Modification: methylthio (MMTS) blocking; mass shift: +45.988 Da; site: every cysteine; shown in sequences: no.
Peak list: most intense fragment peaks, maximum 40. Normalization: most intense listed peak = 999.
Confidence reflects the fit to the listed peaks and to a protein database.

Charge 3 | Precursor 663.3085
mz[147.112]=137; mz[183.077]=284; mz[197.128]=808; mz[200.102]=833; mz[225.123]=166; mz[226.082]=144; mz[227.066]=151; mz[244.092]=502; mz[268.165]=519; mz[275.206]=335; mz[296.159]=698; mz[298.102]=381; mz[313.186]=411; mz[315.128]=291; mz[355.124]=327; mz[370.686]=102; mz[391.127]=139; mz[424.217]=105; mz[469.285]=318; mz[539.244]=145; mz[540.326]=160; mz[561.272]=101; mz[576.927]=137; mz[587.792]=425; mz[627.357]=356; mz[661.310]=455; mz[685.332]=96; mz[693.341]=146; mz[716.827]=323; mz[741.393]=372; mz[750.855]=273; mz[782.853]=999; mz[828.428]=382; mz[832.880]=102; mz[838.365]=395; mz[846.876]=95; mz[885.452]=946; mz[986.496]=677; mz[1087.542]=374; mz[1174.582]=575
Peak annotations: 147.112 y1, 275.206 y2, 469.285 y4, 540.326 y5, 627.357 y6, 741.393 y7, 828.428 y8, 885.452 y9, 986.496 y10, 1087.542 y11, 1174.582 y12, 587.792 y12²⁺, 661.310 y13²⁺, 782.853 y15²⁺, 846.876 y16²⁺, 225.123 b2, 296.159 b3, 424.217 b4, 539.244 b5, 716.827 y14-NH3²⁺, 750.855 y15-CH4SO²⁺, 838.365 y16-NH3²⁺, 197.128 a2, 268.165 a3, 200.102 int. AQ, 244.092 int. QD, 313.186 int. LAQ, 315.128 int. AQD, 391.127 int. DQM[Oxidation]
Likeliest peptide: [Gln->pyro-Glu]-QLAQDQM[Oxidation]STTGSNSAGHKK
Est. probability: 99%
Mods: cyclisation to pyroglutamate on the N-terminus and oxidation on M7
Elemental formula: C79H130N26O32S
Monoisotopic mass: 1986.9065 Da
Precursor error: -1.4 ppm
Bonds covered: 16 of 18
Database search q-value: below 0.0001
Organism: Saccharomyces cerevisiae
Order not fixed by the main ion series: Q1-L2, G16-H17

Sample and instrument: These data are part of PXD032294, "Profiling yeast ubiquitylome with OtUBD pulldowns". Material from Saccharomyces cerevisiae was analysed. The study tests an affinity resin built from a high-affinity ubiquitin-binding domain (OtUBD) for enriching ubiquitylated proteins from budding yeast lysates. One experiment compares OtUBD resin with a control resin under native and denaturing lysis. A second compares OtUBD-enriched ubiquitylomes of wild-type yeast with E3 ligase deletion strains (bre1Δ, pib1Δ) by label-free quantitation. Recorded for this sample: material: whole cell lysate, affinity pulldown eluate; medium: YPD; time: mid-exponential phase. The peptides come from proteins digested with trypsin. For these measurements the instrument was Q Exactive.